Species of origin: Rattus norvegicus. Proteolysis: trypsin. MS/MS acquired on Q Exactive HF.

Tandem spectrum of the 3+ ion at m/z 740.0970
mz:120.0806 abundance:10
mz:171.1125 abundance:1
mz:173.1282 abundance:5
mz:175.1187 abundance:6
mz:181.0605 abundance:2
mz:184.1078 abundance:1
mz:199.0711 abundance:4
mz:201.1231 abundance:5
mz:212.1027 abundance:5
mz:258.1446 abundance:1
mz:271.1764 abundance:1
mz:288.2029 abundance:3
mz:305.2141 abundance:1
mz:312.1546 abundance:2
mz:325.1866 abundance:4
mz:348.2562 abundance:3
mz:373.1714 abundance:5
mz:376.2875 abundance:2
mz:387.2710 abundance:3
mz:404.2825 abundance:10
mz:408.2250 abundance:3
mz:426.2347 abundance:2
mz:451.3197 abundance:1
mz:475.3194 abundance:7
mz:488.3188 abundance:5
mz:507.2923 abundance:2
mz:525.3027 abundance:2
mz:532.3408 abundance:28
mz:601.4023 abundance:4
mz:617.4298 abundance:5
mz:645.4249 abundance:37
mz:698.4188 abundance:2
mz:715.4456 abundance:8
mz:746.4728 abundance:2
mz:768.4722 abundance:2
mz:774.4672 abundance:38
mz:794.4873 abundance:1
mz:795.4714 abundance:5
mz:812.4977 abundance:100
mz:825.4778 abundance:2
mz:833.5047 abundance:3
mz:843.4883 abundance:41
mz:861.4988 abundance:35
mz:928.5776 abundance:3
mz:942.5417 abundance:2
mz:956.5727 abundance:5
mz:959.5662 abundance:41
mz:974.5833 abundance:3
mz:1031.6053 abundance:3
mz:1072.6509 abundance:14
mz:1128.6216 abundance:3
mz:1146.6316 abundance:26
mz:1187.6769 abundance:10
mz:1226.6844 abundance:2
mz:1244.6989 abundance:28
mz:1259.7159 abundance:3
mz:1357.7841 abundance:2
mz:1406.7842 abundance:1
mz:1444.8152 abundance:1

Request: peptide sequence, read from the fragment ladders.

The 3+ precursor at m/z 740.0970 corresponds to a neutral mass of 2217.269 Da.

Reading from the C-terminal end, the y series starts at water plus a proton (19.018):
y1 175.1187: +156.1009 = R
y2 288.2029: +113.0842 = L/I
y3 387.2710: +99.0681 = V
y4 488.3188: +101.0478 = T
y5 601.4023: +113.0835 = L/I
y6 715.4456: +114.0433 = N
y7 812.4977: +97.0521 = P
y8 959.5662: +147.0685 = F
y9 1072.6509: +113.0847 = L/I
y10 1187.6769: +115.0260 = D
y11 1244.6989: +57.0220 = G
y12 1357.7841: +113.0852 = L/I
y13 1444.8152: +87.0311 = S
Subtracting the last y ion from MH+: 773.46 = a gap, not read here

Series: b; read from: N-terminus; start: a proton (1.007):
b1 404.2825: +403.2752 = V with the terminal +304.21
b2 475.3194: +71.0369 = A
b3 532.3408: +57.0214 = G
b4 645.4249: +113.0841 = L/I
b5 774.4672: +129.0423 = E
b6 861.4988: +87.0316 = S
b7 974.5833: +113.0845 = L/I
b8 1031.6053: +57.0220 = G
b9 1146.6316: +115.0263 = D
b10 1259.7159: +113.0843 = L/I
b11 1406.7842: +147.0683 = F

For the matched peptide, (+304.21)-VAGLESLGDLFPNLTVIR, the calculated mass is 2217.269 Da. The mass differences alone cannot distinguish L from I.

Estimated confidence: almost certain, 99%
Peaks accounted for:
175.12  y1
288.20  y2
387.27  y3
488.32  y4
601.40  y5
715.45  y6
812.50  y7
959.57  y8
1072.65  y9
1187.68  y10
1244.70  y11
1357.78  y12
1444.82  y13
404.28  b1
475.32  b2
532.34  b3
645.42  b4
774.47  b5
861.50  b6
974.58  b7
1031.61  b8
1146.63  b9
1259.72  b10
1406.78  b11
271.18  y2-NH3
698.42  y6-NH3
794.49  y7-H2O
795.47  y7-NH3
942.54  y8-NH3
1226.68  y11-H2O
843.49  b6-H2O
956.57  b7-H2O
1128.62  b9-H2O
376.29  a1
617.43  a4
746.47  a5
833.50  a6
171.11  internal GL
173.13  internal SL-CO
184.11  internal PN-CO
201.12  internal SL
212.10  internal PN
258.14  internal SLG
325.19  internal PNL
373.17  internal SLGD
426.23  internal PNLT
525.30  internal PNLTV
120.08  imm(F)
305.21  tag ion